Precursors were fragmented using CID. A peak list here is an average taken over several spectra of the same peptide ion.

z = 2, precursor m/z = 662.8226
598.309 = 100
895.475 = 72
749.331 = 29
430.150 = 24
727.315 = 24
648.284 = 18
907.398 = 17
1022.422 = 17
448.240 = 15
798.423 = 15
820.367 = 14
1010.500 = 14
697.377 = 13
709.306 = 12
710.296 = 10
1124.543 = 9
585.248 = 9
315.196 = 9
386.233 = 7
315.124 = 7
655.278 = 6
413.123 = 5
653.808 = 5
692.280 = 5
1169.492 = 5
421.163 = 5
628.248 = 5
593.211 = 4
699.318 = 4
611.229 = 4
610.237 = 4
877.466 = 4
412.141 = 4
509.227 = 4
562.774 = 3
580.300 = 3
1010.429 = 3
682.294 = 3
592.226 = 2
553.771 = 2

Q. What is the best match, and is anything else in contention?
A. AENDPTVPDAPAK
Posterior probability: 0.99
Alternative assignments: none in contention

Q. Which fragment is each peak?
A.
  315.196 y3 +PAK
  386.233 y4 +A
  598.309 y6 +PD
  697.377 y7 +V
  798.423 y8 +T
  895.475 y9 +P
  448.240 y9^2
  1010.500 y10 +D
  1124.543 y11 +N
  562.774 y11^2
  315.124 b3 +AEN
  430.150 b4 +D
  628.248 b6 +PT
  727.315 b7 +V
  1010.429 b10 +PDA
  580.300 y6-H2O
  877.466 y9-H2O
  553.771 y11-H2O^2
  412.141 b4-H2O
  413.123 b4-NH3
  610.237 b6-H2O
  709.306 b7-H2O
  710.296 b7-NH3
  699.318 a7
  653.808 parent-H2O^2